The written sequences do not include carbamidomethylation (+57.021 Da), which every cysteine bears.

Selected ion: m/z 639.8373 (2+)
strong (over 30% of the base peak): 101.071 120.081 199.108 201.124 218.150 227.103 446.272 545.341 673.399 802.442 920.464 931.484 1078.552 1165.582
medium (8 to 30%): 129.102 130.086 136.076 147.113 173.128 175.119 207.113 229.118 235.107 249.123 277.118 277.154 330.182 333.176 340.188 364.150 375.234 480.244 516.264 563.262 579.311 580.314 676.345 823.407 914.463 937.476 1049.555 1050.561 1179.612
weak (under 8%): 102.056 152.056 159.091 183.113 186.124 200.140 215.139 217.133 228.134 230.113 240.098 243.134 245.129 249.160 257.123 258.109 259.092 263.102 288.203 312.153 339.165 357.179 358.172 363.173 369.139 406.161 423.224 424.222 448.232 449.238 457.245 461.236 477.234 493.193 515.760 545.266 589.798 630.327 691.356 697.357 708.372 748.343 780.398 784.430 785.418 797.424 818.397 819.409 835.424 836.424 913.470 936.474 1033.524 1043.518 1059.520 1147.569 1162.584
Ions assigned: 120.081 (imm(F)); 802.442 (y7); 931.484 (y8); 1165.582 (y10); 446.272 (y4); 1078.552 (y9); 673.399 (y6); 545.341 (y5); 101.071 (imm(Q)); 201.124 (b2); 207.113 (int SF-CO); 277.118 (int FE); 173.128 (a2); 175.119 (y1); 375.234 (y3); 249.123 (int FE-CO); 235.107 (int SF); 330.182 (b3-H2O); 364.150 (int SFE); 914.463 (y8-NH3); 200.140 (int QV-CO); 406.161 (int FEE); 449.238 (a4); 288.203 (y2); 784.430 (y7-H2O); 183.113 (b2-H2O); 913.470 (y8-H2O); 1147.569 (y10-H2O); 339.165 (int EQV-H2O); 228.134 (int QV); 230.113 (int EQ-CO); 357.179 (int EQV); 493.193 (int SFEE); 785.418 (y7-NH3); 477.234 (b4); 102.056 (imm(E)); 258.109 (int EQ); 259.092 (int EE); 240.098 (int EQ-H2O); 457.245 (y8-H2O++)
Proposed peptide: ISFEEQVASIR [firm, 99%]
Molecular formula: C56H91N15O19; Calculated mass: 1277.6616 Da; Precursor error: -1.2 ppm; Share of listed intensity explained: 58%; Source protein: COP9 signalosome complex subunit 4 (COPS4, Q9BT78); Location: 97-107; Order taken from the database: none

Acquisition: Sampled organism(s): Homo sapiens. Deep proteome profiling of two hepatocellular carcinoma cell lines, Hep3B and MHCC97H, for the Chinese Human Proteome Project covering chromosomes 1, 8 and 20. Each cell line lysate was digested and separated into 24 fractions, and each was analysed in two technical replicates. Conditions of this sample: run type: fraction series; strain: Hep3B; material: cells; health: hepatocellular carcinoma; method: Q Exactive, data-dependent LC-MS/MS; fraction: fraction 5. Precursor fragmentation: HCD.